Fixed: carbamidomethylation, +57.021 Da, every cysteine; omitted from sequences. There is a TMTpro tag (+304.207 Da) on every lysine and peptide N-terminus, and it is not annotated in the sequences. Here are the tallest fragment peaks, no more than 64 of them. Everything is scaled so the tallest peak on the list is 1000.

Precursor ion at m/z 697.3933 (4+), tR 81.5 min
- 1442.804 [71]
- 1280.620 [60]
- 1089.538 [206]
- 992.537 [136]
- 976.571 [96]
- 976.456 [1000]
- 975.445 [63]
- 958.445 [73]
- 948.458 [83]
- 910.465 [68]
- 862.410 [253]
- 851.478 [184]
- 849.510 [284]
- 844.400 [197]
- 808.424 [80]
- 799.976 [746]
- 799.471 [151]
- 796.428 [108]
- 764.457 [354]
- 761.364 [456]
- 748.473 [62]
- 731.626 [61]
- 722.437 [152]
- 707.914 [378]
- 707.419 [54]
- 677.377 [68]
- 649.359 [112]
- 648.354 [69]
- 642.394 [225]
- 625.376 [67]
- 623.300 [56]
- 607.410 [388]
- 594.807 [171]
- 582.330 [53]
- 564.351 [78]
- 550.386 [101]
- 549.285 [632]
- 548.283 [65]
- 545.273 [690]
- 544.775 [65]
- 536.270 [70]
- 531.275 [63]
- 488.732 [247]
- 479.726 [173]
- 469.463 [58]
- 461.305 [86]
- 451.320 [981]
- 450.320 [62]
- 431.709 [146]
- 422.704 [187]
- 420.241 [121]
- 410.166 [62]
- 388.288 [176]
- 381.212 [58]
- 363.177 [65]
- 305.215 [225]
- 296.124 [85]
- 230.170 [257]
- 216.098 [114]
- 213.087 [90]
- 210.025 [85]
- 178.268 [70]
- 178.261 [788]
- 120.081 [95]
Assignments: 451.320: y1 +K | 550.386: y2 +V | 607.410: y3 +G | 722.437: y4 +D | 851.478: y5 +E | 642.394: y6++ +K | 707.914: y7++ +M | 764.457: y8++ +L | 799.976: y9++ +A | 849.510: y10++ +V | 420.241: b1 +D | 549.285: b2 +E | 761.364: b4 +PD | 862.410: b5 +T | 976.456: b6 +N | 1089.538: b7 +L | 531.275: b2-H2O | 844.400: b5-H2O | 958.445: b6-H2O | 948.458: a6 | 213.087: internal-PD | 216.098: internal-TN | 564.351: internal-MK | 677.377: internal-KED | 748.473: internal-ALMK | 808.424: internal-MKED | 305.215: whole tag
Top hit: DEPDTNLVALMKEDGVK
Match probability: 99%
PTMs: only the fixed ones
Calculated mass: 2785.5353 Da
Precursor error: +3.1 ppm
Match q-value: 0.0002
Protein: Activator of 90 kDa heat shock protein ATPase homolog 1 (Ahsa1, Q8BK64)
Protein positions: 126-142

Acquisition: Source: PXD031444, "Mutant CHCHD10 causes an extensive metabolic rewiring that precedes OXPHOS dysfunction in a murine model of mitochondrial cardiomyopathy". Species of origin: Mus musculus. Recorded for this sample: material: heart. The proteins underwent trypsin digestion. The fragmentation method was HCD, and the measurements were made on Orbitrap Fusion Lumos.